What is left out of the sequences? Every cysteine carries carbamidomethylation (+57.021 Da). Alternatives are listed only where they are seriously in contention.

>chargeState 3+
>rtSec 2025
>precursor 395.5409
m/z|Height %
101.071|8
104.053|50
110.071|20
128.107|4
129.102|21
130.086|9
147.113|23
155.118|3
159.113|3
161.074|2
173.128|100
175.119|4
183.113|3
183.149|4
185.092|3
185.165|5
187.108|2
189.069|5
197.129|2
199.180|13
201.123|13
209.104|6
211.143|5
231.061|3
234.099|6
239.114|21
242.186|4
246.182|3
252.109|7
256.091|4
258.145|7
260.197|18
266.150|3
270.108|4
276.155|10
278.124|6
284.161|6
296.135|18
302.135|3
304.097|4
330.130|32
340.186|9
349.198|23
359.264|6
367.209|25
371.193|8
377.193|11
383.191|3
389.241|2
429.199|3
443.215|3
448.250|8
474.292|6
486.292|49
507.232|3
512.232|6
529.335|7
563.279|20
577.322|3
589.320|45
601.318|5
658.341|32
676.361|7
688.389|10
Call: AHAGSTMPSVVK
Assignment confidence: 0.90
PTMs: none | Calculated monoisotopic mass: 1183.6019 Da | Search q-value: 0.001 | From protein: von Willebrand factor A domain-containing protein 5A (VWA5A, O00534) | Protein positions: 758-769 | Protein's organism: Homo sapiens | Order not shown by the fragments: A1-H2, A3-M7, P8-S9
Peaks accounted for:
173.128 y3 2+
104.053 imm. M
147.113 y1
129.102 y1-H2O
110.071 imm. H
130.086 y1-NH3
529.335 y5
209.104 b2
284.161 internal-PSV
266.150 internal-PSV-H2O
507.232 b6-H2O
246.182 y2

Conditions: Species in the dataset: Homo sapiens and Mus musculus. Peptides were produced with trypsin as the protease. Spectra from Q Exactive, fragmentation method HCD.